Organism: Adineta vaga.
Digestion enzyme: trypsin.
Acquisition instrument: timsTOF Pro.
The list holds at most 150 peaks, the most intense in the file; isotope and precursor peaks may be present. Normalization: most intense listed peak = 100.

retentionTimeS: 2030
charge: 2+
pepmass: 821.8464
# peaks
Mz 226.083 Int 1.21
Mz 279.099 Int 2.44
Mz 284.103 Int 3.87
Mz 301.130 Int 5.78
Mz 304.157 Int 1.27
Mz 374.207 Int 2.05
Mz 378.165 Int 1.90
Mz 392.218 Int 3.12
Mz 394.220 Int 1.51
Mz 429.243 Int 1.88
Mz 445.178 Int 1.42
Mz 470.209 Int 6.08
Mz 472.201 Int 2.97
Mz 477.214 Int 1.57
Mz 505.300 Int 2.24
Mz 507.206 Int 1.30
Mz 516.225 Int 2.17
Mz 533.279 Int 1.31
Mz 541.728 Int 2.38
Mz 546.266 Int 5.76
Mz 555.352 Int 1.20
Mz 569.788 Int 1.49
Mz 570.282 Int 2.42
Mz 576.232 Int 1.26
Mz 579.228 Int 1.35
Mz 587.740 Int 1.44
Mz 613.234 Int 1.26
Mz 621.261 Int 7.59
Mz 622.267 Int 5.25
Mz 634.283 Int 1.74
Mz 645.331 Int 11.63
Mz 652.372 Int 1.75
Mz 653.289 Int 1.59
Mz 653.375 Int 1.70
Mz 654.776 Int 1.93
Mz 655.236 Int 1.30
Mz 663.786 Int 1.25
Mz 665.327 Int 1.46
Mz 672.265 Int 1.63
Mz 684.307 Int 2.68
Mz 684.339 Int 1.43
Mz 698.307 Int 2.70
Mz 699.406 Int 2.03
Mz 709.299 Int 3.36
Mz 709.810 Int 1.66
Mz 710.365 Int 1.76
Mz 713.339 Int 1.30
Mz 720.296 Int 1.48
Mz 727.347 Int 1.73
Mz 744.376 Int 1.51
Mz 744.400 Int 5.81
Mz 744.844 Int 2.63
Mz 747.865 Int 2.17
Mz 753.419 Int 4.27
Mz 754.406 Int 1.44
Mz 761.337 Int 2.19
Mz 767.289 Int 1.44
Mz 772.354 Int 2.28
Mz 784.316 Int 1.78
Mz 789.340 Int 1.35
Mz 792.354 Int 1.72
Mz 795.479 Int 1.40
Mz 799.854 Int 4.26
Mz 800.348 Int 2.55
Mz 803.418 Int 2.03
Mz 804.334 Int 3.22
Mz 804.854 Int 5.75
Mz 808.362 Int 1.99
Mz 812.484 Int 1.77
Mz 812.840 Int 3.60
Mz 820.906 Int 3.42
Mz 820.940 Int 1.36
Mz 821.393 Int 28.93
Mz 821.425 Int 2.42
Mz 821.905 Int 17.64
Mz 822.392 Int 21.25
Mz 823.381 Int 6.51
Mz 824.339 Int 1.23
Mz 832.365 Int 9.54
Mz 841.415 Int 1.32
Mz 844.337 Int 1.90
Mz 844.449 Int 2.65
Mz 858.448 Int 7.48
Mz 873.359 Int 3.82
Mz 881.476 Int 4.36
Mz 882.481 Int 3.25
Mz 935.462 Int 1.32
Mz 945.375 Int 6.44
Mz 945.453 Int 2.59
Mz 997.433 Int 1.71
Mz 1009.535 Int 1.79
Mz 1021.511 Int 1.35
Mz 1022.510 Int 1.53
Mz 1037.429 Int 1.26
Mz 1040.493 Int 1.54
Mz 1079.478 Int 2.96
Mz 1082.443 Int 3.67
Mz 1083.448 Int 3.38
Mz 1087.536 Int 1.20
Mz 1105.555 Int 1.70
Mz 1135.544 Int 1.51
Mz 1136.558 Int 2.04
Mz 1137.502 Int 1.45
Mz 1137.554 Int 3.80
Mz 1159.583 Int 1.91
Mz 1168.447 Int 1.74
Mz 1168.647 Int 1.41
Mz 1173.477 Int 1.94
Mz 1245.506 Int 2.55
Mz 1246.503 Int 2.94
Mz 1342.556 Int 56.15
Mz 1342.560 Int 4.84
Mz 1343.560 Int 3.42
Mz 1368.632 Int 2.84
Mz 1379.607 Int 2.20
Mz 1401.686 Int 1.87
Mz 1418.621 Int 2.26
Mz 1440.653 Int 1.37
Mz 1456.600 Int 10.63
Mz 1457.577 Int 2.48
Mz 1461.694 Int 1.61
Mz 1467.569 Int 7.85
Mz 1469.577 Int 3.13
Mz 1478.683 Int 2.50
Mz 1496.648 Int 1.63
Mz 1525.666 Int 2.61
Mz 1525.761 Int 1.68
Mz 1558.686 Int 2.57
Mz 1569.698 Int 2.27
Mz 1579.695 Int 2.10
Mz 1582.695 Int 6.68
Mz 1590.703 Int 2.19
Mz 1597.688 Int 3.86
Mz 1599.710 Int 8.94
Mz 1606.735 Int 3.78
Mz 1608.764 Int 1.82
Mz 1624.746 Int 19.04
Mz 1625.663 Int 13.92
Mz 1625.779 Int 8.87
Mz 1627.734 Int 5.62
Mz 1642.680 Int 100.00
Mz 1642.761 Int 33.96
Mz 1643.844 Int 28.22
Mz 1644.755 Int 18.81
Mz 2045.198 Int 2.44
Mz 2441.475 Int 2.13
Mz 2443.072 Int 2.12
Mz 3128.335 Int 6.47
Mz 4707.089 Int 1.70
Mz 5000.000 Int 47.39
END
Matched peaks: y_3 = 470.209, y_5 = 684.307, y_6 = 844.337, y_7 = 945.375, y_8 = 1082.443, y_8++ = 541.728, y_9 = 1245.506, y_10 = 1342.556, y_11 = 1456.600, b_2 = 301.130, b_5 = 698.307, b_9 = 1173.477, y_11-NH3++ = 720.296, b_2-NH3 = 284.103, precursor-H2O++ = 812.840, precursor = 1642.680, y_8 M+1 = 1083.448, y_9 M+1 = 1246.503, y_10 M+1 = 1343.560
Peptide: WNPYHTC(cam)VDYC(cam)K, secure
Mass error: +4.8 ppm | Intensity explained: 28% | Neutral mass: 1641.678 Da | Residues the ladder does not order: V8-D9, Y10-K12